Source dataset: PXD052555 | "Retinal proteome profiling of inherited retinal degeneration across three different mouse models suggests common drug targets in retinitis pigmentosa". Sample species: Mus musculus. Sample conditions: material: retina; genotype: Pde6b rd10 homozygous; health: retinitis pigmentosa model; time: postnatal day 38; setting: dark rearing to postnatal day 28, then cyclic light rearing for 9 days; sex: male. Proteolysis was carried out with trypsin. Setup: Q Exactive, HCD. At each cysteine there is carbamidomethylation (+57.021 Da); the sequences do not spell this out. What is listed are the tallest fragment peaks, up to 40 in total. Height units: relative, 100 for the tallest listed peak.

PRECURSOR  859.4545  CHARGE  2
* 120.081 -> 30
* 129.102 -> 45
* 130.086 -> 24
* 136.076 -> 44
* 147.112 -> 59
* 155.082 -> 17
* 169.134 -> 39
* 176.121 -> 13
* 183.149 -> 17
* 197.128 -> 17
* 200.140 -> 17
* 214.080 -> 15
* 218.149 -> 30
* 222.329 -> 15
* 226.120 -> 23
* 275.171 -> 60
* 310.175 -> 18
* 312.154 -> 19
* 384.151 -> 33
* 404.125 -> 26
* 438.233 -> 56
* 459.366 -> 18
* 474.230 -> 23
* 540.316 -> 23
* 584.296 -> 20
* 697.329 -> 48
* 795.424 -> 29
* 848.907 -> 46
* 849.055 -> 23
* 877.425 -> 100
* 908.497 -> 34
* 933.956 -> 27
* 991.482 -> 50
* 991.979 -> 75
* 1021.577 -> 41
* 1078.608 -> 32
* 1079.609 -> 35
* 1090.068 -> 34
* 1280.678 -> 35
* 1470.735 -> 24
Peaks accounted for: 147.112 (y1), 218.149 (y2), 275.171 (y3), 438.233 (y4), 697.329 (y7), 908.497 (b8), 1021.577 (b9), 1078.608 (b10), 1280.678 (b12), 129.102 (y1-H2O), 130.086 (y1-NH3), 200.140 (y2-H2O), 120.081 (imm(F)), 136.076 (imm(Y)), 1079.609 (b10 isotope)
Matches: {"FGRYSALIIGMAYGAK": 0.99}
PTMs: none; Monoisotopic mass: 1716.9021 Da; Mass error: -4.5 ppm; Intensity explained: 44%; Bond coverage: 7 of 15; Protein: ATP synthase F(0) complex subunit e, mitochondrial (Atp5me, Q06185); Neutral mass: 1716.894 Da; Stretches of unproven order: F1-I8, M11-A12